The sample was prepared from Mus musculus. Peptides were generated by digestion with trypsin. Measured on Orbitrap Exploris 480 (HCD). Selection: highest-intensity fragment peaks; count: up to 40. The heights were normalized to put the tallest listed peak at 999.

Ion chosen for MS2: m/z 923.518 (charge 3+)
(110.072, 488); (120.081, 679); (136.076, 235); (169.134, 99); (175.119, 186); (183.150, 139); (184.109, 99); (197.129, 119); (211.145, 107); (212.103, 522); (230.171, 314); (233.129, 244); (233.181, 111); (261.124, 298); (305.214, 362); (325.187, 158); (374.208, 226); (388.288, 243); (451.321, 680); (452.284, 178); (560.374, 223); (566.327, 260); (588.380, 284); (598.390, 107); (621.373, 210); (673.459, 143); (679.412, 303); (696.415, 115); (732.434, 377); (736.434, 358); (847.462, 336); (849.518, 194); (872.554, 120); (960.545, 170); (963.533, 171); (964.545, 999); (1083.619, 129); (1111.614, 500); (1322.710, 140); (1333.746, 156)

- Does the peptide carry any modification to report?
  Yes, this peptide carries a TMTpro tag on the N-terminus and a TMTpro tag on K19.

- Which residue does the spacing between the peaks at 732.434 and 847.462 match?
  The difference is 115.028, which corresponds to aspartate (D), residue mass 115.027.

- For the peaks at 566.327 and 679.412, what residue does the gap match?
  Gap 113.085: leucine or isoleucine (L/I), residue mass 113.084.

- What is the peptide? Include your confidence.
  (+304.21)-FNLGLDFPNLPYLIDGSHK(+304.21)
Conf.: near certain, 99%
Close rivals: none found

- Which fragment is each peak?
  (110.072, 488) [imm H]; (120.081, 679) [imm F]; (136.076, 235) [imm Y]; (169.134, 99) [unassigned]; (175.119, 186) [unassigned]; (183.150, 139) [int. LP-CO]; (184.109, 99) [int. PN-CO]; (197.129, 119) [unassigned]; (211.145, 107) [int. LP]; (212.103, 522) [int. PN]; (230.171, 314) [unassigned]; (233.129, 244) [int. PY-CO]; (233.181, 111) [unassigned]; (261.124, 298) [int. PY]; (305.214, 362) [cleaved tag]; (325.187, 158) [int. PNL]; (374.208, 226) [int. LPY]; (388.288, 243) [unassigned]; (451.321, 680) [y1]; (452.284, 178) [b1]; (560.374, 223) [unassigned]; (566.327, 260) [b2]; (588.380, 284) [y2]; (598.390, 107) [unassigned]; (621.373, 210) [unassigned]; (673.459, 143) [unassigned]; (679.412, 303) [b3]; (696.415, 115) [unassigned]; (732.434, 377) [y4]; (736.434, 358) [b4]; (847.462, 336) [y5]; (849.518, 194) [b5]; (872.554, 120) [unassigned]; (960.545, 170) [y6]; (963.533, 171) [unassigned]; (964.545, 999) [b6]; (1083.619, 129) [a7]; (1111.614, 500) [b7]; (1322.710, 140) [b9]; (1333.746, 156) [y9]

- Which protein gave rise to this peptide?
  Glutathione S-transferase Mu 3 (Gstm3, P19639), residues 51 to 69.

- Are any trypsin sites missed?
  No missed sites.